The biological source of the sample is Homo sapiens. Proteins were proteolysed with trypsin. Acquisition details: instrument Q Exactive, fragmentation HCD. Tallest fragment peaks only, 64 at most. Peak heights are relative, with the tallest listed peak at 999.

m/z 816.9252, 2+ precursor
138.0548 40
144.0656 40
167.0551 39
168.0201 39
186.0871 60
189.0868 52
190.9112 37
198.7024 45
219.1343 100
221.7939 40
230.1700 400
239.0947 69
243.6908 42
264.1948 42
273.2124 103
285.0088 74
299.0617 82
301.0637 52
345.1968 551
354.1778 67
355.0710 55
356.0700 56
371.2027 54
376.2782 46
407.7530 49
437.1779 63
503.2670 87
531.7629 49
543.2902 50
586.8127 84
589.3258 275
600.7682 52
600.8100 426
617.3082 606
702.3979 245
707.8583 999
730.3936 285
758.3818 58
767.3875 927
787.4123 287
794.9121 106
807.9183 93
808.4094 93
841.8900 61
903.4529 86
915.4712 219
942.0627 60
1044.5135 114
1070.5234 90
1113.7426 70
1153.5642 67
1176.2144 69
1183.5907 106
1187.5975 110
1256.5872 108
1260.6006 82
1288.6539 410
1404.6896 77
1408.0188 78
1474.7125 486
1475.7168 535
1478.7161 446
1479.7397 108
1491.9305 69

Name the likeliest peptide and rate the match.
(tmt)-DTGNIGQERVDTV
Match probability: 99%

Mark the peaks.
internal GQ 186.0871 | y2 219.1343 | tag ion 230.1700 | b1 345.1968 | internal RVD 371.2027 | b3 503.2670 | y5 589.3258 | b9(2+) 600.8100 | b4 617.3082 | a5 702.3979 | b11(2+) 707.8583 | b5 730.3936 | b12(2+) 758.3818 | b6 787.4123 | prec-H2O(2+) 807.9183 | prec-NH3(2+) 808.4094 | y8 903.4529 | b7 915.4712 | b8 1044.5135 | b9-NH3 1183.5907 | y11 1187.5975 | y12 1288.6539

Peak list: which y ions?
y2, y5, y8, y11 and y12.